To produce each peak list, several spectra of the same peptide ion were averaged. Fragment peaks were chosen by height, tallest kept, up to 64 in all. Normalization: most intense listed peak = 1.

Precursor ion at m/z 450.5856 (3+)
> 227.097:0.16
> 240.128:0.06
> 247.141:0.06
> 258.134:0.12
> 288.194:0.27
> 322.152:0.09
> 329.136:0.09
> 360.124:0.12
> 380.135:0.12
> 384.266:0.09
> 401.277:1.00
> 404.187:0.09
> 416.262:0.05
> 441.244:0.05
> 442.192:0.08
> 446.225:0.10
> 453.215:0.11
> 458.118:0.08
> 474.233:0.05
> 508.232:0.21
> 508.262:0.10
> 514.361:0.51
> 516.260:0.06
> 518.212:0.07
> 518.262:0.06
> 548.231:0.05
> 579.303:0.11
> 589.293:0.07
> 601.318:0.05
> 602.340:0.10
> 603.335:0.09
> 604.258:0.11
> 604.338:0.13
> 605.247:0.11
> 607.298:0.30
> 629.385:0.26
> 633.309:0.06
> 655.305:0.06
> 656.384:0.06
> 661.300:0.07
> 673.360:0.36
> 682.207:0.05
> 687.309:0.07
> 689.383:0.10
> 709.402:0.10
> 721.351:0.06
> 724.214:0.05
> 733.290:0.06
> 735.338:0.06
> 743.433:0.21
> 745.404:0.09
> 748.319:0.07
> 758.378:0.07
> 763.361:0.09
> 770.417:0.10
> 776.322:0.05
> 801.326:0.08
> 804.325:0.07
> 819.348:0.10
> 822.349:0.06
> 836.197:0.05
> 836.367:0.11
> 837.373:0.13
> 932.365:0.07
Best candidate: KESYVNDLLLR [firm]
Modifications: none
Chemical formula: C60H100N16O19
Residues whose order the peaks leave open: K1-E2, S3-Y4, L10-R11
Interpreted peaks:
mz,ion
240.128,b2-H2O
258.134,b2
288.194,y2
329.136,int VND
380.135,int ESY
401.277,y3
508.232,b4
514.361,y4
579.303,b10-H2O 2+
589.293,b5-H2O
607.298,b5
629.385,y5
721.351,b6
743.433,y6
819.348,b7-NH3
836.367,b7

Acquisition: The sample originates from Zea mays. Precursors were fragmented using CID.